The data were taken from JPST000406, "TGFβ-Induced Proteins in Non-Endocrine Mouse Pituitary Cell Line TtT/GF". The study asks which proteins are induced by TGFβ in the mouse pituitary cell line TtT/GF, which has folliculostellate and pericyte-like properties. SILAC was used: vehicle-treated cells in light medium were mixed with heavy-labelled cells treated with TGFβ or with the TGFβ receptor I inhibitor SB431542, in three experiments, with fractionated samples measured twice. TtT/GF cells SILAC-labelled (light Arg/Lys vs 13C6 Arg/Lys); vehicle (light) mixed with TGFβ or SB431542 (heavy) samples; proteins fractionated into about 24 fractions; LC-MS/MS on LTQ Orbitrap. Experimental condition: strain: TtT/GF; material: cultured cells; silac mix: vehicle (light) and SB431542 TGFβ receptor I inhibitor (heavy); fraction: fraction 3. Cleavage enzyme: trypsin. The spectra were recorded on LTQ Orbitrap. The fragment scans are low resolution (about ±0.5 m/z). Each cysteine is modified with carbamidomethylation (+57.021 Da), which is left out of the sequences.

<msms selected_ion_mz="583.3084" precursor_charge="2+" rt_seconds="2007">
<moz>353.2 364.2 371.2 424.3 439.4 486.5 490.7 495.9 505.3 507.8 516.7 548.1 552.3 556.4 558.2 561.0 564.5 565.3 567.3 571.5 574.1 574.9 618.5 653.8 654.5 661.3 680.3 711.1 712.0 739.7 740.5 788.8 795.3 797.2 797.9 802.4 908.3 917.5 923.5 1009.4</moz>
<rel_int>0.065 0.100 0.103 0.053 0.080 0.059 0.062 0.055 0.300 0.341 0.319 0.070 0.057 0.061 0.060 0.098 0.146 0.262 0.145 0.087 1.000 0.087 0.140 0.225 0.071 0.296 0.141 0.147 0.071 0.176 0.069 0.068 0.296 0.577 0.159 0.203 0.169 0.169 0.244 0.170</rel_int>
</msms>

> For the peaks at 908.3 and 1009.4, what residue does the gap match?
Subtraction gives 101.1, which matches the residue mass of threonine (T) (101.0).

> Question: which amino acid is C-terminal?
Aspartate, symbol D.

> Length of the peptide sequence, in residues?
Number of residues: 11.

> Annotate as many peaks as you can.
y3 at 364.2, y6 at 661.3, y7 at 795.3, y8 at 908.3, y9 at 1009.4, b4 at 371.2, b5 at 505.3, b8 at 802.4, b9 at 917.5, b10++ at 516.7, b4-H2O at 353.2, precursor-H2O++ at 574.1

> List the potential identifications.
GVTIK[Label:13C(6)]PTVDDD 0.99

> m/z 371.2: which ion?
m/z 371.2 is labelled b4, which refers to the first 4 residues (GVTI), charge 1+.

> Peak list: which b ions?
b4, b5, b8, b9 and b10.